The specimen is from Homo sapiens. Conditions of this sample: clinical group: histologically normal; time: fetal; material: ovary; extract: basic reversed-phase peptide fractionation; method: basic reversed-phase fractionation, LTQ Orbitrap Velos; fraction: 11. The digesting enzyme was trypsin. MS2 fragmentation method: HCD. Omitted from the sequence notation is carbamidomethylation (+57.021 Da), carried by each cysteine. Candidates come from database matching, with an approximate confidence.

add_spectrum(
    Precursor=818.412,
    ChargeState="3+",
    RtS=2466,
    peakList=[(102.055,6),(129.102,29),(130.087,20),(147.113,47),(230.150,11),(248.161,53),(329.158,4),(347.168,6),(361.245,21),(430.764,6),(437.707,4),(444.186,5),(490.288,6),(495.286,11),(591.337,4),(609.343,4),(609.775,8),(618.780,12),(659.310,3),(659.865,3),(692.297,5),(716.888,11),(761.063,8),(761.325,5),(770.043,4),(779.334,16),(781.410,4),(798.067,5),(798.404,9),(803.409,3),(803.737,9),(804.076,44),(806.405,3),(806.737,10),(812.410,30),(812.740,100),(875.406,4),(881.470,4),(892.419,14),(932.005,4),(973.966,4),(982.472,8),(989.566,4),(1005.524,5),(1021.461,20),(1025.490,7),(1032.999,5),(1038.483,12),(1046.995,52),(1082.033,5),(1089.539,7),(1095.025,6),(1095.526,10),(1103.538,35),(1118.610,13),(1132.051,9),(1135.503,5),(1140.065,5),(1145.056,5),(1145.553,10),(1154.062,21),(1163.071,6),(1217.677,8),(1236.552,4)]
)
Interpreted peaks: 147.11 (y1 +K), 248.16 (y2 +T), 361.25 (y3 +L), 490.29 (y4 +E), 591.34 (y5 +T), 430.76 (y7^2 +RL), 989.57 (y8 +E), 495.29 (y8^2), 1118.61 (y9 +E), 1217.68 (y10 +V), 609.34 (y10^2), 659.87 (y11^2 +T), 716.89 (y12^2 +N), 781.41 (y13^2 +E), 881.47 (y15^2 +SL), 1005.52 (y17^2 +FT), 761.06 (y19^3 +RD), 329.16 (b2 +(carb)-ER), 444.19 (b3 +D), 692.30 (b5 +FT), 779.33 (b6 +S), 892.42 (b7 +L), 1021.46 (b8 +E), 1135.50 (b9 +N), 1236.55 (b10 +T), 618.78 (b10^2), 875.41 (b14^2), 982.47 (b16^2 +LT), 1047.00 (b17^2 +E), 1103.54 (b18^2 +L), 1154.06 (b19^2 +T), 129.10 (y1-H2O), 130.09 (y1-NH3), 230.15 (y2-H2O), 761.33 (b6-H2O), 437.71 (b7-H2O^2), 609.78 (b10-H2O^2), 659.31 (b11-H2O^2), 973.97 (b16-NH3^2), 1038.48 (b17-NH3^2), 1095.03 (b18-NH3^2), 1145.06 (b19-H2O^2), 1145.55 (b19-NH3^2), 812.41 (parent-H2O^3), 812.74 (parent-NH3^3), 102.06 (immonium E), 1095.53 (b18-NH3^2 iso1)
Top hit: (carb)-ERDFTSLENTVEERLTELTK (prob. 99%)
Modified residues: carbamylation on the N-terminus | Bond coverage: 18 of 19 | From protein: Cytoskeleton-associated protein 4 (CKAP4, Q07065) | Organism: Homo sapiens | Measured neutral mass: 2452.214 Da | Residues the ladder does not order: F4-T5